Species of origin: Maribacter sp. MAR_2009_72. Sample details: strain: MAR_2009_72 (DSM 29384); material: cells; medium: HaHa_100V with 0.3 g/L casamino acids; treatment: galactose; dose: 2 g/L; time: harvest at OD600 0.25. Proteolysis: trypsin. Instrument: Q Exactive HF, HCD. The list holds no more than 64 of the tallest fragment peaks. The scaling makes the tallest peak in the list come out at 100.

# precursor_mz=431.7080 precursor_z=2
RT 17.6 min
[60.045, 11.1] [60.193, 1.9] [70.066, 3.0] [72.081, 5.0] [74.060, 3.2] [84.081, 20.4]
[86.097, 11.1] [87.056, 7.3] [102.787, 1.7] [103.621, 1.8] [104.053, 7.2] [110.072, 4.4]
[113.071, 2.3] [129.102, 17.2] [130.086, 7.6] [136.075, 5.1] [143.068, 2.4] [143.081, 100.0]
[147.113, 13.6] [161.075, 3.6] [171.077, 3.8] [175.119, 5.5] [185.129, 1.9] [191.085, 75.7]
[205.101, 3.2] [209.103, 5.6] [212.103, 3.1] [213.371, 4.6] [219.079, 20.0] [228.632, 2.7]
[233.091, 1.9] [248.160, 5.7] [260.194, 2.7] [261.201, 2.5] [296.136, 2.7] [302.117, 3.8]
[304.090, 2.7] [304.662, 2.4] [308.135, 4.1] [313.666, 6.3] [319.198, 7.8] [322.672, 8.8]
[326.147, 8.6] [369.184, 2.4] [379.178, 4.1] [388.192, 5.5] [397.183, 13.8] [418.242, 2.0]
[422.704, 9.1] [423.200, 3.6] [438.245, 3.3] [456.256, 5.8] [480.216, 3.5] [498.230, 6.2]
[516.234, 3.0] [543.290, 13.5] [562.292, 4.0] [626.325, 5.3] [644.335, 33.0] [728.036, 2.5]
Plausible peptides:
- SMTSHATK | almost certain, 99%
PTMs: none
Calculated monoisotopic mass: 861.4015 Da
Precursor error: -0.0 ppm
Matched intensity: 61%
Bonds covered: 7 of 7
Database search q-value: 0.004
Assigned peaks: 60.045 (a1), 74.060 (Imm-T), 84.081 (Imm-K-NH3), 104.053 (Imm-M), 110.072 (Imm-H), 129.102 (y1-H2O), 130.086 (y1-NH3), 147.113 (y1), 191.085 (a2), 209.103 (HA internal), 219.079 (b2), 228.632 (y4^2+), 248.160 (y2), 296.136 (SHA internal), 302.117 (b3-H2O), 308.135 (b6^2+), 313.666 (y6-H2O^2+), 319.198 (y3), 322.672 (y6^2+), 326.147 (TSH internal), 388.192 (y7^2+), 397.183 (TSHA internal), 422.704 (parent-H2O^2+), 438.245 (y4-H2O), 456.256 (y4), 543.290 (y5), 626.325 (y6-H2O), 644.335 (y6)